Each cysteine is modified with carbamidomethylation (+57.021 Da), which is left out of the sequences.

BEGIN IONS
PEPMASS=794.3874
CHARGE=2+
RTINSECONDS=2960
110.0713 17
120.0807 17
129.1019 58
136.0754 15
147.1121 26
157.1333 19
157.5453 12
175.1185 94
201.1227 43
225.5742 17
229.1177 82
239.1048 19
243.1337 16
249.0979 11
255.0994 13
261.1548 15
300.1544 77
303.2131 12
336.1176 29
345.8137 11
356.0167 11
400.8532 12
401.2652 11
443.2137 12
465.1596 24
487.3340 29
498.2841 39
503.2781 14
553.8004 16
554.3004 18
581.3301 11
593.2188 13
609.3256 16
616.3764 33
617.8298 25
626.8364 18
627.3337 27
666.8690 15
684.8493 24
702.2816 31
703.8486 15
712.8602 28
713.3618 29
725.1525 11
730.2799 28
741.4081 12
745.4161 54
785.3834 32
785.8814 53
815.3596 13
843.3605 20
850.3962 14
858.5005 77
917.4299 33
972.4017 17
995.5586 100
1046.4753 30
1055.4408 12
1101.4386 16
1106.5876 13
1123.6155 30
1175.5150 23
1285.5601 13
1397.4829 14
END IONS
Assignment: YGDEQHLEEALKR
Match confidence: strong
Also possible: none found
Calculated mass: 1586.7689 Da; Error: -5.4 ppm; Bond coverage: 10 of 12
Peak annotations: {"110.0713": "immonium H", "136.0754": "immonium Y", "175.1185": "y1", "243.1337": "int LE", "303.2131": "y2", "336.1176": "b3", "443.2137": "int LEEA", "465.1596": "b4", "487.3340": "y4", "498.2841": "y8(2+)", "553.8004": "y9-NH3(2+)", "554.3004": "y9-NH3(2+) isotope", "593.2188": "b5", "616.3764": "y5", "617.8298": "y10-H2O(2+)", "626.8364": "y10(2+)", "627.3337": "y10(2+) isotope", "702.2816": "a6", "703.8486": "y12-H2O(2+)", "712.8602": "y12(2+)", "713.3618": "y12(2+) isotope", "730.2799": "b6", "745.4161": "y6", "785.3834": "p-H2O(2+)", "785.8814": "p-NH3(2+)", "843.3605": "b7", "858.5005": "y7", "972.4017": "b8", "995.5586": "y8", "1101.4386": "b9", "1106.5876": "y9-NH3", "1123.6155": "y9", "1285.5601": "b11"}

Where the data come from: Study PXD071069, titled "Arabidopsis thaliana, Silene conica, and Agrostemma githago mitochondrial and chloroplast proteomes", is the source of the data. The sample: organism: Arabidopsis thaliana; strain: Col-0; material: purified chloroplasts from rosette leaves; time: about 9 weeks after sowing; medium: potting mix, short day (10 h light); extract: PreOmics iST lysis, S-trap tryptic digest. Digest: trypsin. Which instrument and fragmentation? Q Exactive HF and HCD.